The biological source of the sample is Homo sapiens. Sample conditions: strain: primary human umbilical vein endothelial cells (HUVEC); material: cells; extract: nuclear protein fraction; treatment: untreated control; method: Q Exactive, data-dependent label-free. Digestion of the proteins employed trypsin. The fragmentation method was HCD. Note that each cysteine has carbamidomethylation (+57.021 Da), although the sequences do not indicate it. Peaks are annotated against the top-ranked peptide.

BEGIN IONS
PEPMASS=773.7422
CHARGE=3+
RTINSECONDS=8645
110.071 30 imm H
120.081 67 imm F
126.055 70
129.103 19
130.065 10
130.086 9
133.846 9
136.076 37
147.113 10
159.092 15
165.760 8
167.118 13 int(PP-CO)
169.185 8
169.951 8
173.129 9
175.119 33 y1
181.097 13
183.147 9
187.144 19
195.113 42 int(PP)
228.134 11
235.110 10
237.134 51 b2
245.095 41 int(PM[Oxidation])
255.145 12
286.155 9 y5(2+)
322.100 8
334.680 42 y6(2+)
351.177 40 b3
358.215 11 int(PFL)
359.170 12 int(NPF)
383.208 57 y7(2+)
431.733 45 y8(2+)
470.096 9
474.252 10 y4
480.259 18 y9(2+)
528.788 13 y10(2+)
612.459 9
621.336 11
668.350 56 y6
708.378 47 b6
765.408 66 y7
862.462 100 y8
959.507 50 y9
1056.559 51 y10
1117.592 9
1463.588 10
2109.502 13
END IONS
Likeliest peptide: VHNPFLPTPM[Oxidation]LPPPPPPPMAR
P(correct): 99%
Modified residues: oxidation on M10 | Precursor error: -0.9 ppm | Explained intensity: 72% | Backbone bonds with an ion: 11 of 20 | Source protein: Nuclear factor 1 A-type (NFIA, Q12857) | Location: 427-447 | Species: Homo sapiens | Measured neutral mass: 2318.205 Da | Order taken from the database: V1-H2, P4-L6, P7-L11, P18-A20